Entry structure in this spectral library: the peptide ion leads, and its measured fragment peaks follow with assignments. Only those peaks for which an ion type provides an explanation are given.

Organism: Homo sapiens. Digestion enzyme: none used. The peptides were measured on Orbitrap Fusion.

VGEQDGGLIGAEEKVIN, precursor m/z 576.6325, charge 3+
• 101.070(8%) immonium Q
• 102.054(4%) immonium E
• 129.065(8%) internal GA
• 129.102(29%) a2
• 133.060(64%) y1
• 171.113(4%) internal GL
• 187.071(4%) internal GE
• 201.087(2%) internal AE
• 228.134(3%) y2-H2O
• 246.144(11%) y2
• 258.108(13%) internal EQ
• 258.145(11%) a3
• 259.092(4%) internal EE
• 286.139(5%) b3
• 315.129(4%) internal GEQ
• 343.161(5%) internal DGGL
• 357.213(8%) internal EKV
• 387.151(19%) internal GAEE
• 414.199(4%) b4
• 470.298(5%) internal EKVI
• 473.308(16%) y4
• 486.254(19%) internal EEKV
• 511.213(4%) b5-H2O
• 529.226(14%) b5
• 602.351(31%) y5
• 625.257(13%) b7-H2O
• 643.268(34%) b7
• 731.395(41%) y6
• 738.339(41%) b8-H2O
• 756.351(100%) b8
• 802.431(16%) y7
• 842.419(5%) y8-NH3
• 859.452(97%) y8
• 869.435(5%) b9
Confidence in the match: 99%

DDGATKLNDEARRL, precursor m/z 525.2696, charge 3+
• 203.066(5%) a2
• 230.149(1%) internal TK
• 231.061(7%) b2
• 288.083(10%) b3
• 359.119(1%) b4
• 515.340(8%) y4
• 599.339(3%) y10-H2O++
• 644.383(9%) y5
• 663.859(2%) y12-NH3++
• 873.454(9%) y7
• 969.511(2%) y8-NH3
• 986.537(24%) y8
• 1114.633(20%) y9
• 1198.655(4%) y10-NH3
• 1215.681(66%) y10
• 1286.716(18%) y11
• 1343.738(100%) y12
• 1458.773(39%) y13
• 1573.792(69%) precursor
Confidence in the match: 99%

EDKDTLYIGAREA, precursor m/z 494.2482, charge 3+
• 136.076(26%) immonium Y
• 201.087(1%) y2-H2O
• 217.081(1%) a2
• 358.170(2%) y3-NH3
• 446.236(6%) y4
• 470.188(11%) b4-H2O
• 488.200(2%) b4
• 503.257(100%) y5
• 571.237(3%) b5-H2O
• 589.244(2%) b5
• 616.340(40%) y6
• 684.320(13%) b6-H2O
• 702.330(15%) b6
• 779.405(16%) y7
• 837.396(2%) a7
• 847.385(4%) b7-H2O
• 865.390(4%) b7
Confidence in the match: 99%

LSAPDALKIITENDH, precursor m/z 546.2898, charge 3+
• 102.055(1%) immonium E
• 110.071(4%) immonium H
• 156.076(15%) y1
• 183.113(19%) b2-H2O
• 201.123(8%) b2
• 213.087(3%) internal PD
• 215.139(20%) internal IT
• 254.150(5%) b3-H2O
• 271.104(4%) y2
• 272.161(4%) b3
• 284.124(15%) internal APD
• 369.214(5%) b4
• 385.146(5%) y3
• 397.209(6%) internal PDAL
• 455.905(4%) y12+++
• 514.192(4%) y4
• 525.303(5%) internal PDALK
• 615.238(28%) y5
• 634.825(4%) y11++
• 638.384(4%) internal PDALKI
• 728.322(32%) y6
• 841.401(33%) y7
• 969.499(24%) y8
• 1365.698(100%) y12
• 1436.738(17%) y13
• 1523.768(35%) y14
Confidence in the match: 99%

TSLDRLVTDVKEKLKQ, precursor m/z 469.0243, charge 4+
• 101.070(2%) immonium Q
• 130.049(7%) y1-NH3
• 147.076(23%) y1
• 171.076(3%) b2-H2O
• 189.087(11%) b2
• 275.171(7%) y2
• 371.228(5%) y3-NH3
• 387.248(19%) y6++
• 499.322(5%) y4-NH3
• 524.642(6%) y13+++
• 544.818(8%) y9++
• 645.392(43%) y5
• 773.487(17%) y6
• 872.555(63%) y7
• 1684.992(56%) y14
• 1772.028(100%) y15
Confidence in the match: 98%